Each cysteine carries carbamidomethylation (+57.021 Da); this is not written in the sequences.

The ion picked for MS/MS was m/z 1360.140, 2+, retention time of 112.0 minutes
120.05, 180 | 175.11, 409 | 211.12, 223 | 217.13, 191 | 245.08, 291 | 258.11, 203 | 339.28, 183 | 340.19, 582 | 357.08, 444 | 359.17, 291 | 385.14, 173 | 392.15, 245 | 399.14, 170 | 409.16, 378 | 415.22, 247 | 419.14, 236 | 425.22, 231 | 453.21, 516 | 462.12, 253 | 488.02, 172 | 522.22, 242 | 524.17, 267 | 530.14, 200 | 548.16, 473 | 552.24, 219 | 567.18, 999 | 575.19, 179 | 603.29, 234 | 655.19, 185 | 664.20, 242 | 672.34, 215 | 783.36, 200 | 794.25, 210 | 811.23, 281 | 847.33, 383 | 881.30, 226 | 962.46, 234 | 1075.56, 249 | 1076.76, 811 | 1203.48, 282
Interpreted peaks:
| m/z | ion |
|---|---|
| 175.11 | y1 |
| 419.14 | y3 |
| 548.16 | y4 |
| 847.33 | y7 |
| 962.46 | y8 |
| 1075.56 | y9 |
| 1203.48 | y10 |
| 881.30 | y15^2+ |
| 1076.76 | y18^2+ |
| 211.12 | b2 |
| 340.19 | b3 |
| 453.21 | b4 |
| 567.18 | b5 |
| 664.20 | b6 |
| 811.23 | b7 |
| 530.14 | y4-H2O |
| 794.25 | b7-NH3 |
| 425.22 | a4 |
| 783.36 | a7 |
| 120.05 | imm F |
Candidates, best first:
1. [-17.0265]-QVELNPFFCPDADKLDALDELMR [confident, 99%]
Explained intensity: 60%
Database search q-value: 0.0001
Stretches of unproven order: Q1-V2, C9-D13, A17-D19, L21-M22

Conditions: The sample was taken from Salmonella phage SPN3US. Sample conditions: material: cells; medium: M9CA medium with glucose. Proteins were subjected to digestion with trypsin. Tandem mass spectra were obtained on Orbitrap Fusion Lumos. Fragments were measured at unit resolution, so match them within 0.5 m/z.